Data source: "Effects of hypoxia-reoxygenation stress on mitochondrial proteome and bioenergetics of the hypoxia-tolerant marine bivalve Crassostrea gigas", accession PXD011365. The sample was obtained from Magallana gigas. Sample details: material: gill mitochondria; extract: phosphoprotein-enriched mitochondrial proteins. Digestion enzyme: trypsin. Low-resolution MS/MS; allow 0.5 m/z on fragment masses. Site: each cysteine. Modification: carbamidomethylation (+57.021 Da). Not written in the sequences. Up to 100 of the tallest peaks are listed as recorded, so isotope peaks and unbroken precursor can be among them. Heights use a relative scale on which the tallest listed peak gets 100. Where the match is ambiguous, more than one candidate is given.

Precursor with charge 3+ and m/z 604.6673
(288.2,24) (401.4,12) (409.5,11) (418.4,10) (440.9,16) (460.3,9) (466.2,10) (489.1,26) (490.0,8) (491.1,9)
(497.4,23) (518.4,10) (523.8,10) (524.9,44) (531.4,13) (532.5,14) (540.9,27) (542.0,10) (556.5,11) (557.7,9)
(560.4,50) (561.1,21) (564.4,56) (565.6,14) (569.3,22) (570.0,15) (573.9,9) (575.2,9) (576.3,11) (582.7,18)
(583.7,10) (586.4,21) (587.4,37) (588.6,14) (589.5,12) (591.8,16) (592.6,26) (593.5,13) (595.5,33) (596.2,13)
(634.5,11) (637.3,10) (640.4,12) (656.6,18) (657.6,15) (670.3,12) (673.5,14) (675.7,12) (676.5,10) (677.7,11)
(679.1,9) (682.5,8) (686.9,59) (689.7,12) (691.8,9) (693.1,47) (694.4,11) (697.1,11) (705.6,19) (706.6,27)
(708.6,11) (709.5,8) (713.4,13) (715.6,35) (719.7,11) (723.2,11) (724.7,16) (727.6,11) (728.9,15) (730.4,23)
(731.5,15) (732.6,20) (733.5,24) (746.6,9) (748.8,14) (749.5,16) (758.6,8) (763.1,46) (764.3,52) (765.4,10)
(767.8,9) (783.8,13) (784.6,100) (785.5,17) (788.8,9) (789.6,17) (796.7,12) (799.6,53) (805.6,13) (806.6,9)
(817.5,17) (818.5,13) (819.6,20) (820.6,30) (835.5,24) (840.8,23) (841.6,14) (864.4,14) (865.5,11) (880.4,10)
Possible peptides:
#1 M[Oxidation]PMLAIFLDTYVIIR (prob. 0.60)
#2 MPM[Oxidation]LAIFLDTYVIIR (prob. 0.25)
The peaks do not settle the modification site.
Protein's organism: Magallana gigas
Peak identities (best match): 288.2 [y2], 401.4 [y3], 764.3 [y6], 784.6 [y13^2+], 560.4 [b5], 820.6 [b7], 524.9 [b9^2+], 706.6 [b12^2+], 763.1 [b13^2+], 819.6 [b14^2+], 765.4 [y6 iso1]